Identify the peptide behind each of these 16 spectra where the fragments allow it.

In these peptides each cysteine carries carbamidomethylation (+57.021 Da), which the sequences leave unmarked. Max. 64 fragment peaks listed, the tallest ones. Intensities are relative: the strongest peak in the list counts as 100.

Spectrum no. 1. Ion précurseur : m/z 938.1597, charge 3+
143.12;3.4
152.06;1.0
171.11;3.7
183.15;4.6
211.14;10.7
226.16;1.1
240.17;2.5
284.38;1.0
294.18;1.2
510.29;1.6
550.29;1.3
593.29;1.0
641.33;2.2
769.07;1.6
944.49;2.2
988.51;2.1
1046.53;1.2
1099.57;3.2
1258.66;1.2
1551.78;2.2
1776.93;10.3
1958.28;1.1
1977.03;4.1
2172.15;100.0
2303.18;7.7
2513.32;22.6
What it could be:
  AVEPLMPVAQPKPSGPNPGVEATLQER (probable, 90%)
Intensity explained: 92%; From protein: Coiled-coil and C2 domain-containing protein 1A (Cc2d1a, Q8K1A6); Organism: Mus musculus
Peaks accounted for: a2 at 143.12 | b2 at 171.11 | int. PL-CO at 183.15 | int. PL at 211.14 | int. PK at 226.16 | b5 at 510.29 | y10^2+ at 550.29 | b6 at 641.33 | y18-NH3^2+ at 944.49 | y19^2+ at 988.51 | y10 at 1099.57 | y15 at 1551.78 | y17 at 1776.93 | y21 at 2172.15 | y22 at 2303.18 | y24 at 2513.32

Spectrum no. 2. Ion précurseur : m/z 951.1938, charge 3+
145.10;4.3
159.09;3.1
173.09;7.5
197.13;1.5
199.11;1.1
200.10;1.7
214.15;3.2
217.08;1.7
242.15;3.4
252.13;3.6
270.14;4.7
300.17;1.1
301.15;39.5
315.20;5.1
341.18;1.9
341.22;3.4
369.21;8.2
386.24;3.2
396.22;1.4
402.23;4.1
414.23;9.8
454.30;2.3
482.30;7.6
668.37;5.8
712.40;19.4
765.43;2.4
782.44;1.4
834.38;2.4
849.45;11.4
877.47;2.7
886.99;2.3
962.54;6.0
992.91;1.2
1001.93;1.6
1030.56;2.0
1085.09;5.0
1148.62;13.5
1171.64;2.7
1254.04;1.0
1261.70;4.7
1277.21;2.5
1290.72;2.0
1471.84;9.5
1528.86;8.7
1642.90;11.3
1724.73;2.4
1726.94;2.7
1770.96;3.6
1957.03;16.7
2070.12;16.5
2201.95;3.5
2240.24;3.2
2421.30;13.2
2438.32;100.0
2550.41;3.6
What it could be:
  TAQLPTAVLWQNGPLLWIHPNVSPAK (secure, 99%)
Intensity explained: 89%
Peaks accounted for: a2 at 145.10 | imm W at 159.09 | b2 at 173.09 | int. PT at 199.11 | int. AQ at 200.10 | y5-H2O^2+ at 242.15 | int. PTA-H2O at 252.13 | int. PTA at 270.14 | int. LW at 300.17 | b3 at 301.15 | y3 at 315.20 | int. PTAV at 369.21 | a4 at 386.24 | b4-H2O at 396.22 | y4 at 402.23 | b4 at 414.23 | int. PTAVL at 482.30 | int. PTAVLW at 668.37 | y7 at 712.40 | b8 at 782.44 | y8 at 849.45 | y16-NH3^2+ at 877.47 | y9 at 962.54 | y19^2+ at 1085.09 | y10 at 1148.62 | y11 at 1261.70 | y13 at 1471.84 | y14 at 1528.86 | y15 at 1642.90 | y16 at 1770.96 | y17 at 1957.03 | y18 at 2070.12 | y20 at 2240.24 | y22-NH3 at 2421.30 | y22 at 2438.32

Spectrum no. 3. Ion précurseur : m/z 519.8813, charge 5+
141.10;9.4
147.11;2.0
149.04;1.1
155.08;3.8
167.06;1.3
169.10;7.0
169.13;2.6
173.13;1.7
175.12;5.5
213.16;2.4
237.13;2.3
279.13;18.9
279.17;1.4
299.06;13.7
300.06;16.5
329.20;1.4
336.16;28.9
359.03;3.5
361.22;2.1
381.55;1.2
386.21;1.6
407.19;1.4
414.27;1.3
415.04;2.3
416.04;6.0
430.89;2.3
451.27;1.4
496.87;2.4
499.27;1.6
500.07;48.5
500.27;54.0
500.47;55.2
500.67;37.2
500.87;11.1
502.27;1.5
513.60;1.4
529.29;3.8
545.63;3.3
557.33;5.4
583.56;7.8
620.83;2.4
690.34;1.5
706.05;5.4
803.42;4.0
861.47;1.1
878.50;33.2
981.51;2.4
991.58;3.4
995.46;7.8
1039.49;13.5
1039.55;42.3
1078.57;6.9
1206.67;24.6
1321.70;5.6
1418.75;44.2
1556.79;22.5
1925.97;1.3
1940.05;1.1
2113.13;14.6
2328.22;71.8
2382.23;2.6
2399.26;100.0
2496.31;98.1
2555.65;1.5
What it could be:
  VPASQPRPESKPDSQIPPQRPQR (probable, 90%)
Intensity explained: 70%; From protein: Ras GTPase-activating protein-binding protein 1 (G3bp1, P97855); Organism: Mus musculus
Peaks accounted for: int. PA-CO at 141.10 | int. PA at 169.10 | a2 at 169.13 | y1 at 175.12 | y22^5+ at 500.07 | y22^5+ isotope at 500.27 | y22^5+ 2nd isotope at 500.47 | y22^5+ 3rd isotope at 500.67 | y7-NH3 at 861.47 | y7 at 878.50 | y8 at 991.58 | y10 at 1206.67 | y11 at 1321.70 | y12 at 1418.75 | y18 at 2113.13 | y20 at 2328.22 | y21-NH3 at 2382.23 | y21 at 2399.26 | y22 at 2496.31

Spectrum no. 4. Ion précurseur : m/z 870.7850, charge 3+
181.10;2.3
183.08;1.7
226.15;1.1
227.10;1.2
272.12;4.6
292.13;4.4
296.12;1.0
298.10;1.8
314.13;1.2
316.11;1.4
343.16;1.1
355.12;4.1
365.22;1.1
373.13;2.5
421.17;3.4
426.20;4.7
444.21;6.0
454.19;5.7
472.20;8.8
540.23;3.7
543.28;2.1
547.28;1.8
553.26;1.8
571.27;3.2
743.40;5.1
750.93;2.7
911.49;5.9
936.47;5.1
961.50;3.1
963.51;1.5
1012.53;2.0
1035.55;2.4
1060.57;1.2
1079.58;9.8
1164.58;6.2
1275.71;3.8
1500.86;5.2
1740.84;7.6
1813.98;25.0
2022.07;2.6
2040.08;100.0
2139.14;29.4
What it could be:
  EADGVVPEPSEPKPVPAPAPVAQNSK (probable, 90%)
Intensity explained: 85%; From protein: Coiled-coil domain-containing protein 174 (Ccdc174, Q3U155); Organism: Mus musculus
Peaks accounted for: b2-H2O at 183.08 | int. PK at 226.15 | int. PE at 227.10 | int. DGV at 272.12 | int. EPS-H2O at 296.12 | b3-H2O at 298.10 | int. EPS at 314.13 | b3 at 316.11 | int. ADGV at 343.16 | b4-H2O at 355.12 | int. PVPA at 365.22 | b4 at 373.13 | a5 at 444.21 | b5-H2O at 454.19 | b5 at 472.20 | int. PEPSE at 540.23 | a6 at 543.28 | y5 at 547.28 | b6-H2O at 553.26 | b6 at 571.27 | y7 at 743.40 | y15^2+ at 750.93 | y9 at 911.49 | y11 at 1079.58 | y13 at 1275.71 | y15 at 1500.86 | y18 at 1813.98 | y20-H2O at 2022.07 | y20 at 2040.08 | y21 at 2139.14

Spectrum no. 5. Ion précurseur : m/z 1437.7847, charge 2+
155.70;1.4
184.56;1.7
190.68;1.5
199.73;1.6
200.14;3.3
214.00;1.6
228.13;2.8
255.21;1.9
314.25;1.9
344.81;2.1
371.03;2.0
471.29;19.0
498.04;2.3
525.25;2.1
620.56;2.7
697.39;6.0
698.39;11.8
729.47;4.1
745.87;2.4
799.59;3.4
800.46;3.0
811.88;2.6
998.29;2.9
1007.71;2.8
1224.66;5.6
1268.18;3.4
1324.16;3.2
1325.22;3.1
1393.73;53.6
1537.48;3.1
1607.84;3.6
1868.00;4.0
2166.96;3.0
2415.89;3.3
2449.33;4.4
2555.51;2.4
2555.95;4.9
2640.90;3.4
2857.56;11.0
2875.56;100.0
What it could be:
  NLISPDLGVVFLNVPENLKDPEPNIK (uncertain, 60%)
Peaks accounted for: a2 at 200.14 | b2 at 228.13 | y4 at 471.29 | y6 at 697.39 | y12 at 1393.73

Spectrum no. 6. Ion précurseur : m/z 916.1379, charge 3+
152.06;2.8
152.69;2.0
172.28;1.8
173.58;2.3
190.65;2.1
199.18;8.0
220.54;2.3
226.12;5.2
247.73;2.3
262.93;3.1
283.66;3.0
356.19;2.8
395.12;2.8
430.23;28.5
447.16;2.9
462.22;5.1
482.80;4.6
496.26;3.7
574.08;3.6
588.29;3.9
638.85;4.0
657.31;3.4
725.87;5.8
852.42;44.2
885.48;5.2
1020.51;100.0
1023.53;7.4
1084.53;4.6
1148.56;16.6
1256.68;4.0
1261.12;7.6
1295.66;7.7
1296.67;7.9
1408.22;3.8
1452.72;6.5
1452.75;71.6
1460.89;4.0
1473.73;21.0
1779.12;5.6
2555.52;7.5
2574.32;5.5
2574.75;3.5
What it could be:
  ILGGQLMSVSSSLPVEGAPAPQMPHSR (uncertain, 60%)
Peaks accounted for: a2 at 199.18 | int. PQ at 226.12 | int. LGGQ at 356.19 | y4 at 496.26 | y7 at 852.42 | y9 at 1020.51 | y11 at 1148.56 | y14 at 1473.73

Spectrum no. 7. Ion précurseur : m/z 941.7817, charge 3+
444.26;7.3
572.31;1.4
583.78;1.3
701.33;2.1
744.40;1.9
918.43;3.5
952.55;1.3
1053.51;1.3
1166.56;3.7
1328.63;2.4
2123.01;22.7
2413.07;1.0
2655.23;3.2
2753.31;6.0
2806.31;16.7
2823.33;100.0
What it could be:
  APGPTYNPGSAESESLVNGNHTAQPATR (uncertain, 60%)
Peaks accounted for: y4 at 444.26 | y5 at 572.31 | y11^2+ at 583.78 | b7 at 701.33 | y7 at 744.40 | y21-NH3^2+ at 1053.51 | y11 at 1166.56 | y21 at 2123.01 | y26 at 2655.23 | precursor at 2823.33

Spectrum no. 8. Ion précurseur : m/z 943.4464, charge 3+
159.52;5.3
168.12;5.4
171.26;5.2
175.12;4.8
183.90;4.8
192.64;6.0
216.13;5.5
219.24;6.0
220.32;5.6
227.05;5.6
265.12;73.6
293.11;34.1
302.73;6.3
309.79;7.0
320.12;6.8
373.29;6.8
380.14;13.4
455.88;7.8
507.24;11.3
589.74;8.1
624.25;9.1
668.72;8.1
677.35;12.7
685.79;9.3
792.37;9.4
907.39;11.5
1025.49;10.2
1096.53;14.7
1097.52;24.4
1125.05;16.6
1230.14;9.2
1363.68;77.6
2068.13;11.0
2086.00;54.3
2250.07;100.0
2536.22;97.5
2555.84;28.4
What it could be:
  YESSLYSQEYSKPAVASFNGLSEGSK (probable, 90%)
Intensity explained: 57%; From protein: Microtubule-associated protein 1B (Map1b, P14873); Organism: Mus musculus
Peaks accounted for: y2-H2O at 216.13 | a2 at 265.12 | b2 at 293.11 | b3 at 380.14 | y5 at 507.24 | y7 at 677.35 | y10 at 1025.49 | y11 at 1096.53 | y21^2+ at 1125.05 | y14 at 1363.68 | y20 at 2086.00 | y24 at 2536.22

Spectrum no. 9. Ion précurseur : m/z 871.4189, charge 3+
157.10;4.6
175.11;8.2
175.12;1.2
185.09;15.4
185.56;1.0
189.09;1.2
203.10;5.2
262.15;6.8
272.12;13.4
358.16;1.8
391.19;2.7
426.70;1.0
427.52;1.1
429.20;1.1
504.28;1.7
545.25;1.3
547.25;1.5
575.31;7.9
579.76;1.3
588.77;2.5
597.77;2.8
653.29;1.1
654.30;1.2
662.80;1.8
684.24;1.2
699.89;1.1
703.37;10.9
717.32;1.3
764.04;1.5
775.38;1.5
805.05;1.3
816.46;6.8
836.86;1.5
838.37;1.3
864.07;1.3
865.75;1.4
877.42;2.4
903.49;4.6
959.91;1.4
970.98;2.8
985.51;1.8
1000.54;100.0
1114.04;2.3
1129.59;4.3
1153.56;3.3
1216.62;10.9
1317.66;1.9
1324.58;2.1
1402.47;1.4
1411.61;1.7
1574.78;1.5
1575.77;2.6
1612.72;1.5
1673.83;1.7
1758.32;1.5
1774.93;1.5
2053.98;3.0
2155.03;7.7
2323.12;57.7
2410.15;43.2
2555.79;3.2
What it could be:
  TTSPATDAGHVQETSEPSLQALESR (secure, 99%)
Intensity explained: 83%; From protein: Aminoacyl tRNA synthase complex-interacting multifunctional protein 2 (Aimp2, Q8R010); Organism: Mus musculus
Peaks accounted for: a2 at 175.11 | y1 at 175.12 | b2-H2O at 185.09 | int. TS at 189.09 | b2 at 203.10 | y2 at 262.15 | b3-H2O at 272.12 | y3 at 391.19 | y4 at 504.28 | y5 at 575.31 | y6 at 703.37 | y7 at 816.46 | precursor-NH3^3+ at 865.75 | y8 at 903.49 | y9 at 1000.54 | y10 at 1129.59 | y11 at 1216.62 | y12 at 1317.66 | y14 at 1574.78 | b16 at 1612.72 | y15 at 1673.83 | y19 at 2053.98 | y20 at 2155.03 | y22 at 2323.12 | y23 at 2410.15

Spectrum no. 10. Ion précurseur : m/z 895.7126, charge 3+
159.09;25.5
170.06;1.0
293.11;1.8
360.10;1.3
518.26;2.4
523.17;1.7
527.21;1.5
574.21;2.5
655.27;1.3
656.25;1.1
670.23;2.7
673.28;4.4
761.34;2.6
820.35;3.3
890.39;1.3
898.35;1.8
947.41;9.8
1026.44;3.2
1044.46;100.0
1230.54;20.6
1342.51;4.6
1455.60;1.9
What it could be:
  NSQEDVFYEDDIWPGENENGAEK (probable, 90%)
Intensity explained: 97%; From protein: 5'-3' exoribonuclease 1 (Xrn1, P97789); Organism: Mus musculus
Peaks accounted for: imm W at 159.09 | int. YE at 293.11 | int. EDD at 360.10 | y5 at 518.26 | int. YEDD at 523.17 | int. PGENE at 527.21 | b5 at 574.21 | b6-H2O at 655.27 | b6-NH3 at 656.25 | b6 at 673.28 | y7 at 761.34 | b7 at 820.35 | y8 at 890.39 | y9 at 947.41 | y10-H2O at 1026.44 | y10 at 1044.46 | y11 at 1230.54 | b11 at 1342.51 | b12 at 1455.60

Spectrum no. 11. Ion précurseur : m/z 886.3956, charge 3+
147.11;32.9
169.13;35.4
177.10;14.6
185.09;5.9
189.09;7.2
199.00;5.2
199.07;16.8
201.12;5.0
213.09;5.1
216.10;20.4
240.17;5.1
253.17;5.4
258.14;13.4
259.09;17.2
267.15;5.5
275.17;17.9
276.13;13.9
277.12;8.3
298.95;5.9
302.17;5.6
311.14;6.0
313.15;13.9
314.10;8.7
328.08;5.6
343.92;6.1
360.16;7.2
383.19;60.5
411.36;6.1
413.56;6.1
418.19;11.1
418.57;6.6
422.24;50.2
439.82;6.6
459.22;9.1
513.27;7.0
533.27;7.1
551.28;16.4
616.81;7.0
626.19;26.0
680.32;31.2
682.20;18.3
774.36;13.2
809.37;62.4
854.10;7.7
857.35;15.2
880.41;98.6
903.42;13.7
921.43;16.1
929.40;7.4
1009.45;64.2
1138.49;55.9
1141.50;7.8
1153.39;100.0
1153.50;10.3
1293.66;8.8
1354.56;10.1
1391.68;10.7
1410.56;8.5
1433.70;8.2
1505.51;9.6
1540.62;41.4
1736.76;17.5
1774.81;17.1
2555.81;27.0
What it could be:
  TTQSLQDFPVADSEEEAEEEFQK (secure, 99%)
Intensity explained: 62%; From protein: Tuftelin-interacting protein 11 (Tfip11, Q9ERA6); Organism: Mus musculus
Peaks accounted for: y1 at 147.11 | b2-H2O at 185.09 | int. SL at 201.12 | int. QS at 216.10 | y2-NH3 at 258.14 | int. EE at 259.09 | y2 at 275.17 | int. FQ at 276.13 | int. EF at 277.12 | b3-H2O at 313.15 | int. DFP at 360.16 | int. PVAD at 383.19 | b4 at 418.19 | y3 at 422.24 | int. DFPV at 459.22 | b5-H2O at 513.27 | y4-H2O at 533.27 | y4 at 551.28 | y5 at 680.32 | b7 at 774.36 | y6 at 809.37 | y7 at 880.41 | b8-H2O at 903.42 | b8 at 921.43 | y8 at 1009.45 | y9 at 1138.49 | y11 at 1354.56 | y13 at 1540.62 | y15 at 1736.76

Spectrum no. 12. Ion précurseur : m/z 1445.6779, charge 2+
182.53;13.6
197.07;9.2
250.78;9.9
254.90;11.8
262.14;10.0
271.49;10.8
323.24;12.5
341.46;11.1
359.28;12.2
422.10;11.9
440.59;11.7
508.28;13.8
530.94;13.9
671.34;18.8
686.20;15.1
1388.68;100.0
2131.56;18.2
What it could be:
  ATEVTSDLVDEDNLPSQELYYVFDK (uncertain, 60%)
Peaks accounted for: y2 at 262.14 | y4 at 508.28 | y5 at 671.34 | y11 at 1388.68

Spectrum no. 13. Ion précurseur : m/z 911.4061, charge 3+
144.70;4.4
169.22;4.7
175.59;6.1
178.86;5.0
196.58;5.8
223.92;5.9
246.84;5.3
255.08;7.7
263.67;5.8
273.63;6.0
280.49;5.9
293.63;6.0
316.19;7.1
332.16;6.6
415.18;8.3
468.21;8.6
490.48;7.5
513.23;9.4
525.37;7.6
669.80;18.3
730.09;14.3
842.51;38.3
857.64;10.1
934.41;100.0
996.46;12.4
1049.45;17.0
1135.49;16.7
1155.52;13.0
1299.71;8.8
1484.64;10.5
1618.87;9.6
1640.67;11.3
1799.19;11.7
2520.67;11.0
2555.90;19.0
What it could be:
  RGPNYTSGYGTNSELSNPSETESER (uncertain, 60%)
Peaks accounted for: int. PSET at 415.18 | b13-NH3^2+ at 669.80 | y8 at 934.41 | b9 at 996.46 | y10 at 1135.49 | b14 at 1484.64

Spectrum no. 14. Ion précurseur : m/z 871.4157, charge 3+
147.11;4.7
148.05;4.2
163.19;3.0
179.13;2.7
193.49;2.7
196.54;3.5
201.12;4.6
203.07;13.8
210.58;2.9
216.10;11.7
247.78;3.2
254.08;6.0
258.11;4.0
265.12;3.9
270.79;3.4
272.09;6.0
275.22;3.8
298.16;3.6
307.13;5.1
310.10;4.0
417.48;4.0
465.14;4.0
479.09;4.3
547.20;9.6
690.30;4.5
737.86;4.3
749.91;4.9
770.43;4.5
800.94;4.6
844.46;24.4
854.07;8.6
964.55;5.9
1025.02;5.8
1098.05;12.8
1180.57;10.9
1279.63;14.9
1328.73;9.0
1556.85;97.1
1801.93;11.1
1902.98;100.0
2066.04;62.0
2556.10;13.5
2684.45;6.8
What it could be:
  DSSQEYTDSTGIDLHEFLVNTLK (probable, 90%)
Intensity explained: 49%
Peaks accounted for: y1 at 147.11 | b2 at 203.07 | int. SQ at 216.10 | int. QE at 258.11 | int. YT at 265.12 | b3-H2O at 272.09 | b5 at 547.20 | y13^2+ at 749.91 | y18-NH3^2+ at 1025.02 | y19^2+ at 1098.05 | y11 at 1328.73 | y16 at 1801.93 | y17 at 1902.98 | y18 at 2066.04

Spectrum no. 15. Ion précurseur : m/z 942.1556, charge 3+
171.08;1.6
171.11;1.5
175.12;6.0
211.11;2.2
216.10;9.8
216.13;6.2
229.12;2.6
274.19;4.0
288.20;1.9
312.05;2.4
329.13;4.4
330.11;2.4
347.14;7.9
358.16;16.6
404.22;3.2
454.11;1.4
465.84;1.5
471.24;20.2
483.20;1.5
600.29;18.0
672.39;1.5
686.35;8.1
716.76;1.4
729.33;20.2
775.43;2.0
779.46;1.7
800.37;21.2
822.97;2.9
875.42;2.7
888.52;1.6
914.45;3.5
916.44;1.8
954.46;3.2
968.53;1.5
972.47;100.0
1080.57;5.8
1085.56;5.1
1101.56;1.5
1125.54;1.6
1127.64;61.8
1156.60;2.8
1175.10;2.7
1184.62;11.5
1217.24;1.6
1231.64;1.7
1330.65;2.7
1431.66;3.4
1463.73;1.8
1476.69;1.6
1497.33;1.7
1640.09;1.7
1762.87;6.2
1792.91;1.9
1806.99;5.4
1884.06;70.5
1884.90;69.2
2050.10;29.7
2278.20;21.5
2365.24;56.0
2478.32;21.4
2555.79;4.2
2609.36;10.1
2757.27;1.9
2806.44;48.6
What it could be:
  QSMLSTQNQYSTLSKPAALTGTLEVR (probable, 90%)
Intensity explained: 30%; From protein: Serine/threonine-protein kinase N2 (Pkn2, Q8BWW9); Organism: Mus musculus
Peaks accounted for: y1 at 175.12 | b2 at 216.10 | y2 at 274.19 | b3-H2O at 329.13 | b3-NH3 at 330.11 | b3 at 347.14 | y7 at 775.43 | y8 at 888.52 | y20-NH3^2+ at 1080.57 | y11 at 1127.64 | y17 at 1806.99 | y21 at 2278.20 | y22 at 2365.24 | y23 at 2478.32 | y24 at 2609.36

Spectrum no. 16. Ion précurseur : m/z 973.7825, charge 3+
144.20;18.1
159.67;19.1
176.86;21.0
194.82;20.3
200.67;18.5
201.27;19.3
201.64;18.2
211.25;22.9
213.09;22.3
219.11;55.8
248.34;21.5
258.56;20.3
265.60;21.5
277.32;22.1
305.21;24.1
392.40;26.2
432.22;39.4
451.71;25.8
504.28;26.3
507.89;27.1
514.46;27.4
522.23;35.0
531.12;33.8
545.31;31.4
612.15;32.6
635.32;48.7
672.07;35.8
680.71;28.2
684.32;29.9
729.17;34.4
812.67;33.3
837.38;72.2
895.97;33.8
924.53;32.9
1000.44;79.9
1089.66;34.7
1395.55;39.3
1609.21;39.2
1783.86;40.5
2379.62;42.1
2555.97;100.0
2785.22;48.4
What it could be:
  AFVNLPTENELTFNAEEYSDISEMR (probable, 90%)
Intensity explained: 28%; From protein: Nck-associated protein 1 (Nckap1, P28660); Organism: Mus musculus
Peaks accounted for: b2 at 219.11 | b4 at 432.22 | y4 at 522.23 | b5 at 545.31 | y5 at 635.32 | int. PTENEL at 684.32 | y7 at 837.38 | y8 at 1000.44

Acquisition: The sample originates from Mus musculus. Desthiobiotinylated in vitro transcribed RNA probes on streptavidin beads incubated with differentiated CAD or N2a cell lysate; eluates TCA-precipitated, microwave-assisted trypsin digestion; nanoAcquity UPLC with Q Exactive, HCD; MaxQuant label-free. The digesting enzyme was trypsin. MS used: Q Exactive HF. Fragment m/z values are singly charged equivalents where a charge could be assigned, and as recorded otherwise.